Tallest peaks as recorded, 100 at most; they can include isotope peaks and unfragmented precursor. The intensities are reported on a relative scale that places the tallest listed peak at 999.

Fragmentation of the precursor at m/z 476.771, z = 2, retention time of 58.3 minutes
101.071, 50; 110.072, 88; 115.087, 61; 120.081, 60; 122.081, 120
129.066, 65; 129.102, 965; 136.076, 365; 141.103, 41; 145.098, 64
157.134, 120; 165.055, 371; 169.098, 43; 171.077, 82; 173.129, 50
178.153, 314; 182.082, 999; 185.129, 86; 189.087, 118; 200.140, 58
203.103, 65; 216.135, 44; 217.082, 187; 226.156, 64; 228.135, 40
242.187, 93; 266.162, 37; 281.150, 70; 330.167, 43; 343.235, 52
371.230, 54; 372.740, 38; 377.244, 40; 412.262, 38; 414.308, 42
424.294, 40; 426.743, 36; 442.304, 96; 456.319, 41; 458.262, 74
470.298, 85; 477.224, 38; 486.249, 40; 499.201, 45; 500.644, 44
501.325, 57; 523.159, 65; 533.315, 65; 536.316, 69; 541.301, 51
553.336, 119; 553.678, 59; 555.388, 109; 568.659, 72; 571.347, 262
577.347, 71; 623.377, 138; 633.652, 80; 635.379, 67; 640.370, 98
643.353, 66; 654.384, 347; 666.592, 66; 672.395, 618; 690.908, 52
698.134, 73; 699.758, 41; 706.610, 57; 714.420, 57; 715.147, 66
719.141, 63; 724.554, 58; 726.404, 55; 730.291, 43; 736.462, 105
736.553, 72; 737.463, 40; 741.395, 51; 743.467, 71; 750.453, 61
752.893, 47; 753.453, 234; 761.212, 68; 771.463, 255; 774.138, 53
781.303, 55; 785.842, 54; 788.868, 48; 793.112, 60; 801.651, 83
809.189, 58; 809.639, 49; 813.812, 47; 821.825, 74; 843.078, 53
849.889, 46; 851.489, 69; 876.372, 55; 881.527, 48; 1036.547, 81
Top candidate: TDIKITVY
Confidence in the match: secure
Calculated monoisotopic mass: 951.5277 Da
Intensity explained: 42%
Protein: ADP-ribose glycohydrolase OARD1 (OARD1, Q9Y530)
Position in protein: 143-150
Protein's organism: Homo sapiens
Neutral mass: 951.527 Da
Fragment ions: 182.08 is y_1; 281.15 is y_2; 623.38 is y_5; 736.46 is y_6; 851.49 is y_7; 217.08 is b_2; 330.17 is b_3; 458.26 is b_4; 571.35 is b_5; 672.40 is b_6; 771.46 is b_7; 553.34 is b_5-H2O; 654.38 is b_6-H2O; 753.45 is b_7-H2O; 189.09 is a_2; 743.47 is a_7; 343.24 is int(KIT); 442.30 is int(KITV); 456.32 is int(IKIT); 470.30 is int(DIKI); 136.08 is imm(Y); 737.46 is y_6 M+1

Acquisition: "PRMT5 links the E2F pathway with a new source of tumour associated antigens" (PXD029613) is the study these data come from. Sample origin: Homo sapiens. No protease was used to prepare these peptides. Acquisition instrument: Orbitrap Fusion Lumos.